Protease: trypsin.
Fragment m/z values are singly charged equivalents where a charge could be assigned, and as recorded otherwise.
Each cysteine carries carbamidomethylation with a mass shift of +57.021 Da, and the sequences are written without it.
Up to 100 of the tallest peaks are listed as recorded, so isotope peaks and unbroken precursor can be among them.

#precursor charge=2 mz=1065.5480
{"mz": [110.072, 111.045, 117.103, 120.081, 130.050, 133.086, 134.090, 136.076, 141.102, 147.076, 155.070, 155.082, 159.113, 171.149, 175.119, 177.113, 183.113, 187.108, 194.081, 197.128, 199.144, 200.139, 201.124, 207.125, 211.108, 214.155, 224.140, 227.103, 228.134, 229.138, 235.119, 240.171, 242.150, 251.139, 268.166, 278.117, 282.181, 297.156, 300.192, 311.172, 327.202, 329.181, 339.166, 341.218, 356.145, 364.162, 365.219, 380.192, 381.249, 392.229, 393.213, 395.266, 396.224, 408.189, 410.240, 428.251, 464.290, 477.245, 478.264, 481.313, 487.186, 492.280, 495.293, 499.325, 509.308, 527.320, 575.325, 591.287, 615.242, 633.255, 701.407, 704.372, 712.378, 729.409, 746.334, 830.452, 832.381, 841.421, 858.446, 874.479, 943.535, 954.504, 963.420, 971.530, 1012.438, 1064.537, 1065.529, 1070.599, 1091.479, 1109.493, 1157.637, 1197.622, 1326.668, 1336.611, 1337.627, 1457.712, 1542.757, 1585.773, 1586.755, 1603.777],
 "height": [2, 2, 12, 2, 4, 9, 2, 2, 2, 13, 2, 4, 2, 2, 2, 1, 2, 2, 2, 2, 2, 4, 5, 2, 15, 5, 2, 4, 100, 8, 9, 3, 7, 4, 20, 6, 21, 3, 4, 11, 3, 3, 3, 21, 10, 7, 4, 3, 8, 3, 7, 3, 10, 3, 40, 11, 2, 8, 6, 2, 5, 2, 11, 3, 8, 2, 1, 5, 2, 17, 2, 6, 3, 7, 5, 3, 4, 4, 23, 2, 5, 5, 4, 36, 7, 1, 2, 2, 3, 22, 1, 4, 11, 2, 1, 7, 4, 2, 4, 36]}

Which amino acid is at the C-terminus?
That is glutamine (Q).

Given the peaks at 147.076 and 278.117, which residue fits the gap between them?
The gap amounts to 131.041; the matching residue is methionine (M) at residue mass 131.040.

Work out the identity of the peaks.
147.076: y1 +Q; 278.117: y2 +M; 633.255: y5 +PEE; 746.334: y6 +L; 1012.438: y8 +HE; 1109.493: y9 +P; 1336.611: y11 +LN; 1603.777: y14 +PGI; 228.134: b2 +VQ; 341.218: b3 +L; 428.251: b4 +S; 527.320: b5 +V; 130.050: y1-NH3; 615.242: y5-H2O; 1091.479: y9-H2O; 1585.773: y14-H2O; 1586.755: y14-NH3; 211.108: b2-NH3; 410.240: b4-H2O; 509.308: b5-H2O; 200.139: a2; 499.325: a5; 155.082: internal PG; 159.113: internal SV-CO; 183.113: internal LS-H2O; 187.108: internal SV; 197.128: internal VP; 201.124: internal LS; 207.125: internal PH-CO; 214.155: internal QL-CO; 227.103: internal PE; 235.119: internal PH; 242.150: internal QL; 268.166: internal PGI; 282.181: internal LSV-H2O; 300.192: internal LSV; 311.172: internal QLS-H2O; 329.181: internal QLS; 356.145: internal PEE; 364.162: internal PHE; 380.192: internal HEL; 381.249: internal PGIL; 477.245: internal PHEL; 487.186: internal PEEM; 495.293: internal PGILN; 110.072: immonium H; 229.138: b2 13C; 1337.627: y11 13C

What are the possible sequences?
VQLSVPGILNPHELPEEMQ (very strong, 99%)

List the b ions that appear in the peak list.
b2, b3, b4 and b5.

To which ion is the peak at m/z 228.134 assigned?
m/z 228.134 corresponds to b2, i.e. the first 2 residues (VQ), charge 1+.

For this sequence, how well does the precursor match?
Since the calculated m/z is 1065.5486, the error works out to -0.6 ppm.